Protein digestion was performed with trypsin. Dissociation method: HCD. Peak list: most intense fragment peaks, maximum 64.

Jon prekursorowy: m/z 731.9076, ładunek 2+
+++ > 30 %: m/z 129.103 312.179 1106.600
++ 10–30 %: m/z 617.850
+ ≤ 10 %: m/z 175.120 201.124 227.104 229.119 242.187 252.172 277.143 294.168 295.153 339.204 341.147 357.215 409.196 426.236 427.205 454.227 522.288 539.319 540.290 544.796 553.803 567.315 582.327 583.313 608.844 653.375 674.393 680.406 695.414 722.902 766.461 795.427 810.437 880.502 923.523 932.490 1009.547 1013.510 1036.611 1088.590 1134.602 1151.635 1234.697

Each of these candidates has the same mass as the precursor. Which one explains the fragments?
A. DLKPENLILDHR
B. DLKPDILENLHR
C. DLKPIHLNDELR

A, sequence DLKPENLILDHR. How many b and y ions match? 20 for A, 11 for B and 9 for C.

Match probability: 99%
Labelled peaks: y1 175.120; y2 312.179; y3 427.205; y4 540.290; y5 653.375; y6 766.461; y7 880.502; y8 1009.547; y9 1106.600; y9 2+ 553.803; y10 1234.697; y10 2+ 617.850; y11 2+ 674.393; b2 229.119; b3 357.215; b5 583.313; b7 810.437; b8 923.523; b9 1036.611; b10 1151.635; y2-H2O 294.168; y2-NH3 295.153; y3-H2O 409.196; y9-H2O 1088.590; y9-H2O 2+ 544.796; y10-H2O 2+ 608.844; b3-H2O 339.204; b10-NH3 1134.602; b10-H2O 2+ 567.315; a2 201.124; precursor-H2O 2+ 722.902; int. PE 227.104; int. LK 242.187; int. PEN 341.147